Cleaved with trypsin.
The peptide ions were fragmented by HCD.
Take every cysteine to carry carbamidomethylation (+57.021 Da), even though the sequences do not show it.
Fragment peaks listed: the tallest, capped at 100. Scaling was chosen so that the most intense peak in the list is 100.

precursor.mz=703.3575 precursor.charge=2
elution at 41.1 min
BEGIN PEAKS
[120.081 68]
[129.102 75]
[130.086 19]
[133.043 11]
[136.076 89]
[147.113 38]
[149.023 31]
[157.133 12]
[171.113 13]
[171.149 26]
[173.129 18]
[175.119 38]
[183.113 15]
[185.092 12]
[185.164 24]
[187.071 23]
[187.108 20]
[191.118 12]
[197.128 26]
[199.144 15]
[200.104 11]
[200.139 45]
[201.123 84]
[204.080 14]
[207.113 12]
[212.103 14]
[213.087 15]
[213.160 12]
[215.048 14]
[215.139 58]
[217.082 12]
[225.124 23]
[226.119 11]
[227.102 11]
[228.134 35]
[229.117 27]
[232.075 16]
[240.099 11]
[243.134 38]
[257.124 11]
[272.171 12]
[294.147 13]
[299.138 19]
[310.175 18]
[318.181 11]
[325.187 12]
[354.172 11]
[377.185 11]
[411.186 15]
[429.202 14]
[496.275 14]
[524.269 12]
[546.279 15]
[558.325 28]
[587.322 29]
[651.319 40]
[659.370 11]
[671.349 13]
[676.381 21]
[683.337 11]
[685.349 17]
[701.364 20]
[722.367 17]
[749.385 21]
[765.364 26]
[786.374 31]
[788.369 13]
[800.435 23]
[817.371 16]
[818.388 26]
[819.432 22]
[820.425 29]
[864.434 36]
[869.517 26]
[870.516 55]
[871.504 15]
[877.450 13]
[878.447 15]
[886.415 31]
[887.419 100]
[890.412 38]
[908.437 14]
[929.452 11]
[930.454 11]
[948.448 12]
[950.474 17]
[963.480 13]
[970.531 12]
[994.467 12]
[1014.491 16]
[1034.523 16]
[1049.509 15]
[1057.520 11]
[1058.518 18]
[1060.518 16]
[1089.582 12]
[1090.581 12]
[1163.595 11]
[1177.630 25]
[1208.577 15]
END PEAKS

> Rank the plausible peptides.
ELEGIVNPIM(ox)M(ox)K [99%]

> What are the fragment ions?
  129.102 y(1)-H2O
  215.139 a(2)
  651.319 y(5)
  243.134 b(2)
  147.113 y(1)
  864.434 y(7)
  587.322 y(5)-CH4SO
  765.364 y(6)
  225.124 b(2)-H2O
  800.435 y(7)-CH4SO
  701.364 y(6)-CH4SO
  130.086 y(1)-NH3
  1034.523 y(9)
  411.186 b(4)-H2O
  429.202 b(4)
  294.147 y(2)
  524.269 b(5)-H2O
  377.185 y(3)-CH4SO
  354.172 b(3)-H2O
  1163.595 y(10)

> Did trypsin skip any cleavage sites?
Missed sites: 0.